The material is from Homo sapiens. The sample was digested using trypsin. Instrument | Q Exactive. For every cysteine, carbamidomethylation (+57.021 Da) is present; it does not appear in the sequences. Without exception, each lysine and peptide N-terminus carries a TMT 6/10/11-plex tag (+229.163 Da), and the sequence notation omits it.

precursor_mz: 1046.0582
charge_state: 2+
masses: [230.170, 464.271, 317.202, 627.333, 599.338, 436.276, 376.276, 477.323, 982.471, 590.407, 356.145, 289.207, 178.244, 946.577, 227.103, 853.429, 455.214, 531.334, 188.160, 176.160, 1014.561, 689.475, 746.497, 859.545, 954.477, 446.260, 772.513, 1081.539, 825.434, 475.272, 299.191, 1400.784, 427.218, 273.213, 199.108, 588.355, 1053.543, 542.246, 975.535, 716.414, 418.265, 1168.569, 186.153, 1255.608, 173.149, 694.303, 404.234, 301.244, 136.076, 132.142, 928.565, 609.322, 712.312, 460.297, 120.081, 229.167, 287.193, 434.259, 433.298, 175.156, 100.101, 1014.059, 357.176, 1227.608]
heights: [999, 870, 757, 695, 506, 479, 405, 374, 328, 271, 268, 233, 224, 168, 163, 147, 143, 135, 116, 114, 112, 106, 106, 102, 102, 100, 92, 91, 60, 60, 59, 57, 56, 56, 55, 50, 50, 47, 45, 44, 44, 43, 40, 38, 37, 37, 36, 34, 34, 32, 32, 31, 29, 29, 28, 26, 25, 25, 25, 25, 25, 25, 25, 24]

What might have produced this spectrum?
1. SFYPEEVSSM(ox)VLTK [0.99]

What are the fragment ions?
| m/z | ion |
|---|---|
| 120.08 | immonium F |
| 136.08 | immonium Y |
| 199.11 | int(PE-CO) |
| 227.10 | int(PE) |
| 230.17 | tag ion |
| 289.21 | a1 |
| 317.20 | b1 |
| 356.15 | int(PEE) |
| 376.28 | y1 |
| 436.28 | a2 |
| 446.26 | b2-H2O |
| 455.21 | int(PEEV) |
| 460.30 | y2-NH3 |
| 464.27 | b2 |
| 477.32 | y2 |
| 542.25 | int(PEEVS) |
| 590.41 | y3 |
| 599.34 | a3 |
| 609.32 | b3-H2O |
| 627.33 | b3 |
| 689.48 | y4 |
| 772.51 | y5-CH4SO |
| 825.43 | a5 |
| 853.43 | b5 |
| 859.55 | y6-CH4SO |
| 946.58 | y7-CH4SO |
| 954.48 | a6 |
| 982.47 | b6 |
| 1014.06 | p-CH4SO++ |
| 1053.54 | a7 |
| 1081.54 | b7 |
| 1168.57 | b8 |
| 1227.61 | a9 |
| 1255.61 | b9 |
| 1400.78 | y11-CH4SO |

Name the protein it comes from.
Heat shock cognate 71 kDa protein (HSPA8, P11142), residues 113 to 126.

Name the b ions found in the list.
b1, b2, b3, b5, b6, b7, b8 and b9.